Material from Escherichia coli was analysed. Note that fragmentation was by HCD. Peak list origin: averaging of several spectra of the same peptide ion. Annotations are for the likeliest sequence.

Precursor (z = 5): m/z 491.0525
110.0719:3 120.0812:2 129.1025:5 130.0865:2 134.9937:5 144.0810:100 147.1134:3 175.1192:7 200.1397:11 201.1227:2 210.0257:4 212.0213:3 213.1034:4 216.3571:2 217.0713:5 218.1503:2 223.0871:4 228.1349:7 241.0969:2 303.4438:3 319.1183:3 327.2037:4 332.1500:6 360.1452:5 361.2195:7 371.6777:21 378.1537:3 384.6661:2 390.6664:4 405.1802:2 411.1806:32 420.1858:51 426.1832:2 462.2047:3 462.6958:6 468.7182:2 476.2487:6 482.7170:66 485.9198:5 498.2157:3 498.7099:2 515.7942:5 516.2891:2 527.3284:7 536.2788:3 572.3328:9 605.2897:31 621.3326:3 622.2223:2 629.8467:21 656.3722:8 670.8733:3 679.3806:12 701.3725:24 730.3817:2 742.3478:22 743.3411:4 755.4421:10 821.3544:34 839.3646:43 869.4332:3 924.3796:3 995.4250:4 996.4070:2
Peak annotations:
* 175.1192 = y1
* 515.7942 = y8^2
* 572.3328 = y9^2
* 629.8467 = y10^2
* 679.3806 = y11^2
* 405.1802 = b8^2
* 924.3796 = b9
* 462.6958 = b9^2
* 995.4250 = b10
* 498.2157 = b10^2
* 621.3326 = y10-NH3^2
* 670.8733 = y11-NH3^2
* 332.1500 = b6-H2O^2
* 110.0719 = H immonium
* 498.7099 = b10^2+i
* 516.2891 = y8^2+i
Best candidate: SEQHAQGADAVVDLNNELKTRR
Estimated confidence: fairly confident
Modified residues: none
Formula: C100H167N35O37
Theoretical neutral mass: 2450.2262 Da
Explained intensity: 14%
Backbone bonds with an ion: 8 of 21
Order not fixed by the main ion series: S1-A8, N15-R21